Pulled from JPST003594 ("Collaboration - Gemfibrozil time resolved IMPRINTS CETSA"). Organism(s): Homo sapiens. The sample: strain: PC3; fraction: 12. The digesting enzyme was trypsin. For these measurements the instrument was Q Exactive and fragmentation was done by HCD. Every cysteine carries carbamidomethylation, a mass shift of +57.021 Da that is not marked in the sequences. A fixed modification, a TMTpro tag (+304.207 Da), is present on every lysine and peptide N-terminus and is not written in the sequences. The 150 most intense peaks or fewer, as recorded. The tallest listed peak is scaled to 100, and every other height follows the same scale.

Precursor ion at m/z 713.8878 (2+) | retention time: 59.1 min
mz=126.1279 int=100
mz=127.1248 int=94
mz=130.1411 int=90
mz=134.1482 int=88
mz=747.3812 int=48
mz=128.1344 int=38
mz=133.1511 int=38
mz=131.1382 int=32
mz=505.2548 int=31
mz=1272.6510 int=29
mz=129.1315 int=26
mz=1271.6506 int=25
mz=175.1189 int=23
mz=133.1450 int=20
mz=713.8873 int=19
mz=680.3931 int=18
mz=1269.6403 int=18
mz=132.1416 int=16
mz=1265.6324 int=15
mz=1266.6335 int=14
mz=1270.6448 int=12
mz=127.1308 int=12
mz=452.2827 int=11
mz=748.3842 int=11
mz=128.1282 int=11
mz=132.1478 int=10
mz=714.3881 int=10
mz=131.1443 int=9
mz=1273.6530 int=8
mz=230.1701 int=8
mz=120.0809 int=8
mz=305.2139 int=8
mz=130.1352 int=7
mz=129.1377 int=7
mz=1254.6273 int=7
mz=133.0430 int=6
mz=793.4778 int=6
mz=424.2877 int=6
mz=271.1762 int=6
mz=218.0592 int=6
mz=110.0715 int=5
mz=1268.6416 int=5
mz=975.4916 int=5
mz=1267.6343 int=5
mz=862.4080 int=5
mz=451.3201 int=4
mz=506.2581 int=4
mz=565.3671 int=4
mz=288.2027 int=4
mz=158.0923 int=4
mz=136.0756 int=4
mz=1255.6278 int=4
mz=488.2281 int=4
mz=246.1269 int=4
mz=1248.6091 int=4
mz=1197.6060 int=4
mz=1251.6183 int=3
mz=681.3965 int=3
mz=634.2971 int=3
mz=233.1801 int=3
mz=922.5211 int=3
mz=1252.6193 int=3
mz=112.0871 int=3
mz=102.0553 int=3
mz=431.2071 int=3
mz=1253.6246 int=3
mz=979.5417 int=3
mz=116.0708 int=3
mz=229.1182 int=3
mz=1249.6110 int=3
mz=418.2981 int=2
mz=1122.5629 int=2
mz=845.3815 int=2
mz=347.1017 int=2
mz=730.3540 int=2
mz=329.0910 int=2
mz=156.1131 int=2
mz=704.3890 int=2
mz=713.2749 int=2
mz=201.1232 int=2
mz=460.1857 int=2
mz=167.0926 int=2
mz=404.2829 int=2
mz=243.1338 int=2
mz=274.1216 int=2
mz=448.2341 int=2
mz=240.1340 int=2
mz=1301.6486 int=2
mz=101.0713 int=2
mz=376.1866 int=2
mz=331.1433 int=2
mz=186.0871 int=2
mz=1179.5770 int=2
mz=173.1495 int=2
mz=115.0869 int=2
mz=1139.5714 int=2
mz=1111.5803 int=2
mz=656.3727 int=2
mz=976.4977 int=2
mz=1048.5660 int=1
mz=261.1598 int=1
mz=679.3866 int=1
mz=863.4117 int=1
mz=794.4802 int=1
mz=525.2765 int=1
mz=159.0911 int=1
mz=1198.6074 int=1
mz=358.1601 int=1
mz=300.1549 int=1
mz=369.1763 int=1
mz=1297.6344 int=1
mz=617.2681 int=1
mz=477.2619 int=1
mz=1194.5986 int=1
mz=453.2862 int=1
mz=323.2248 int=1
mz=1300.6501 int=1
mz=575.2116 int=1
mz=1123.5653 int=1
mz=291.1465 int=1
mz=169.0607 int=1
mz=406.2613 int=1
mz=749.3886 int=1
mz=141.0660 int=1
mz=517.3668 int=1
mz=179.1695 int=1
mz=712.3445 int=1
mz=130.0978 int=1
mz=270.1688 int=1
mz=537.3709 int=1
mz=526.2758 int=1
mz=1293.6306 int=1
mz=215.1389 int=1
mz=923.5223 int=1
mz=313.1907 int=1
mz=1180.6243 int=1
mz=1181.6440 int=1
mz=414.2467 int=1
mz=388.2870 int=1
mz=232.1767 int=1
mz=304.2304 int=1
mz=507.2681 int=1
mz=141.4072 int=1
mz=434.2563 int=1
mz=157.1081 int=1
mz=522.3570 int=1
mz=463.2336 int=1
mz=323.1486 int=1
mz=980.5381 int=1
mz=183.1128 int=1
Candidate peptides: {"FIDLEGCIR": 0.99}
Molecular formula: C57[13C]7H104N14[15N]2O18S
Theoretical neutral mass: 1425.7611 Da
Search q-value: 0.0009
Protein: Retinaldehyde dehydrogenase 3 (ALDH1A3, P47895)
Residues the ladder does not order: none
Matched peaks:
  175.1189 y1
  288.2027 y2
  448.2341 y3
  505.2548 y4
  634.2971 y5
  747.3812 y6
  862.4080 y7
  975.4916 y8
  452.2827 b1
  565.3671 b2
  680.3931 b3
  793.4778 b4
  922.5211 b5
  979.5417 b6
  1139.5714 b7
  157.1081 y1-H2O
  158.0923 y1-NH3
  271.1762 y2-NH3
  431.2071 y3-NH3
  488.2281 y4-NH3
  617.2681 y5-NH3
  730.3540 y6-NH3
  845.3815 y7-NH3
  424.2877 a1
  537.3709 a2
  1111.5803 a7
  713.8873 prec++
  201.1232 internal-ID-CO
  215.1389 internal-LE-CO
  218.0592 internal-GC
  229.1182 internal-ID
  243.1338 internal-LE
  246.1269 internal-CI-CO
  274.1216 internal-CI
  300.1549 internal-LEG
  329.0910 internal-EGC-H2O
  331.1433 internal-GCI
  347.1017 internal-EGC
  358.1601 internal-DLE
  460.1857 internal-LEGC
  102.0553 immonium E
  112.0871 immonium R-NH3
  120.0809 immonium F
  133.0430 immonium C(cam)
  305.2139 cleaved tag
  126.1279 tag reporter
  127.1248 tag reporter
  127.1308 tag reporter
  128.1282 tag reporter
  128.1344 tag reporter
  129.1315 tag reporter
  129.1377 tag reporter
  130.1352 tag reporter
  130.1411 tag reporter
  131.1382 tag reporter
  131.1443 tag reporter
  132.1416 tag reporter
  132.1478 tag reporter
  133.1450 tag reporter
  133.1511 tag reporter
  134.1482 tag reporter
  453.2862 b1 13C
  506.2581 y4 13C
  681.3965 b3 13C
  714.3881 prec++ 13C
  748.3842 y6 13C
  749.3886 y6 13C2
  794.4802 b4 13C
  863.4117 y7 13C
  923.5223 b5 13C
  976.4977 y8 13C
  980.5381 b6 13C